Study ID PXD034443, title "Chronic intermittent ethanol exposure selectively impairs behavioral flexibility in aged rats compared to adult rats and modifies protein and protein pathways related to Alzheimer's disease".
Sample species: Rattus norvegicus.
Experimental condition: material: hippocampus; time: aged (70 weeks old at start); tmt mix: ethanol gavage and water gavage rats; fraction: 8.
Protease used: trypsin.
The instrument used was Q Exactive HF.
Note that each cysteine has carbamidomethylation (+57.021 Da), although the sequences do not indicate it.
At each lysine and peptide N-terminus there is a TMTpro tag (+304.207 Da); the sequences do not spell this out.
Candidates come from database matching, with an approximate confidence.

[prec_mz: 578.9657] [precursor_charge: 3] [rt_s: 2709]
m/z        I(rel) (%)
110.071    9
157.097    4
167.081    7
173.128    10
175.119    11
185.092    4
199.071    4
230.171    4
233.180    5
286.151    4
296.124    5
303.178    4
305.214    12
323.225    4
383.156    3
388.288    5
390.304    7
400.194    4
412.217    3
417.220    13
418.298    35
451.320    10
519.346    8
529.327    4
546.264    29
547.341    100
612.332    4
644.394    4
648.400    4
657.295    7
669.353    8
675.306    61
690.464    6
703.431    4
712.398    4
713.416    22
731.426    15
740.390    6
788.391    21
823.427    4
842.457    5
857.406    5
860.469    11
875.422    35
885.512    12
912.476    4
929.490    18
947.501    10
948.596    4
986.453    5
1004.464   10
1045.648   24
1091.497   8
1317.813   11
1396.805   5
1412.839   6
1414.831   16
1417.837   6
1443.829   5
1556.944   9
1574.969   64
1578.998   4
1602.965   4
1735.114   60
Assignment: LEPSESLEENQR (confidence 99%)
Theoretical neutral mass: 1733.8756 Da | Share of listed intensity explained: 59% | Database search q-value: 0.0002 | Taxon: Rattus norvegicus | Order not shown by the fragments: none
Assigned peaks: b2 at 547.34, y5 at 675.31, y7 at 875.42, b1 at 418.30, y4 at 546.26, b4-H2O at 713.42, y6 at 788.39, b6-H2O at 929.49, b4 at 731.43, y3 at 417.22, intact tag at 305.21, y1 at 175.12, b5 at 860.47, y8 at 1004.46, b6 at 947.50, y9 at 1091.50, a2 at 519.35, internal PS-H2O at 167.08, a1 at 390.30, y5-H2O at 657.30, y8-H2O at 986.45, b5-H2O at 842.46, y7-H2O at 857.41, internal PS at 185.09, y3-NH3 at 400.19, a4 at 703.43, internal PS-CO at 157.10, y2-NH3 at 286.15, y2 at 303.18, b2-H2O at 529.33, b3 at 644.39
Likely also present: SGYGATALNM[Oxidation]K, 3+, precursor 579.65. Ions: y1 at 451.32, b3 at 612.33, b4 at 669.35, y3 at 712.40, b5 at 740.39, b7 at 912.48